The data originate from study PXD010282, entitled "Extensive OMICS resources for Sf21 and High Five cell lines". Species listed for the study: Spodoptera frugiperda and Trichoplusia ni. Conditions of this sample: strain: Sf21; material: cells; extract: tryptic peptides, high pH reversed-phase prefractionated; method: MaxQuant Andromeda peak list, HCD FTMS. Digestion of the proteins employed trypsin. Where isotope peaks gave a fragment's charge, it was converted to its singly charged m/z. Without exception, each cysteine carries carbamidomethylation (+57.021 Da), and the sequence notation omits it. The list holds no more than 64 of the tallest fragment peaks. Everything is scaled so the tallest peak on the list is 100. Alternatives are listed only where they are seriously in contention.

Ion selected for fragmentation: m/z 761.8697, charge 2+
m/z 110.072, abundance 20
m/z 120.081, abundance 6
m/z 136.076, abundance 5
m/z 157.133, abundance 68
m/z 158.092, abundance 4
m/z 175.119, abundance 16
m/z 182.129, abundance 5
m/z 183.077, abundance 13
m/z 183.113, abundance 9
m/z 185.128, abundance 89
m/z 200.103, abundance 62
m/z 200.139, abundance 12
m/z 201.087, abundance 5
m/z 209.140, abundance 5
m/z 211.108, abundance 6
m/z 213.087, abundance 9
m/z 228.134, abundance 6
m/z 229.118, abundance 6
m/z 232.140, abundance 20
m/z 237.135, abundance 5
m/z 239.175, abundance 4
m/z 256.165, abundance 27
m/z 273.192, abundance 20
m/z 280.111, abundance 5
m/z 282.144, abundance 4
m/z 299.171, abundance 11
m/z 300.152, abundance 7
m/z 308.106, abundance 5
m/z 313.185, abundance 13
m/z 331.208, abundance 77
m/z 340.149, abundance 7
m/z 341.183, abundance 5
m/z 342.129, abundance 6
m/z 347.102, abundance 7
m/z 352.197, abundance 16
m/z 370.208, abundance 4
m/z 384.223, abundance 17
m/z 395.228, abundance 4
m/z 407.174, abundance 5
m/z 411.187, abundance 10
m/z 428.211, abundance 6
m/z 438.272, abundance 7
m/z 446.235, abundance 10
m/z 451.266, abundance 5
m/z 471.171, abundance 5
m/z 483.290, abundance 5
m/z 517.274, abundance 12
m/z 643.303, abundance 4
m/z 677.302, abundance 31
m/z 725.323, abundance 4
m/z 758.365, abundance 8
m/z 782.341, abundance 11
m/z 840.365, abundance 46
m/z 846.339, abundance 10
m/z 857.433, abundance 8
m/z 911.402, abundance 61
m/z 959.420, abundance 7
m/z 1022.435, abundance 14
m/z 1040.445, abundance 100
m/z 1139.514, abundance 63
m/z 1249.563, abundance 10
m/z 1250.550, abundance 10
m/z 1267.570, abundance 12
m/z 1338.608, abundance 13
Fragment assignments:
- 175.12: y1 +R
- 232.14: y2 +G
- 331.21: y3 +V
- 446.24: y4 +D
- 517.27: y5 +A
- 677.30: y6 +C
- 840.37: y7 +Y
- 911.40: y8 +A
- 1040.45: y9 +E
- 1139.51: y10 +V
- 1267.57: y11 +Q
- 1338.61: y12 +A
- 185.13: b2 +AL
- 256.17: b3 +A
- 384.22: b4 +Q
- 483.29: b5 +V
- 158.09: y1-NH3
- 1022.44: y9-H2O
- 1249.56: y11-H2O
- 1250.55: y11-NH3
- 157.13: a2
- 183.08: internal-EA-H2O
- 200.10: internal-AQ
- 200.14: internal-QV-CO
- 201.09: internal-EA
- 211.11: internal-VE-H2O
- 228.13: internal-QV
- 229.12: internal-VE
- 299.17: internal-AQV
- 313.19: internal-LAQ
- 347.10: internal-CAD
- 428.21: internal-AQVE
- 136.08: imm(Y)
Sequence: ALAQVEAYCADVGR
Posterior probability: 99%
Other possibilities: nothing close
Chemical formula: C64H103N19O22S
Monoisotopic mass: 1521.7246 Da
Share of listed intensity explained: 79%
Cleavages seen: 12 of 13
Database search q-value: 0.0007
Neutral mass: 1521.725 Da
Order not fixed by the main ion series: A1-L2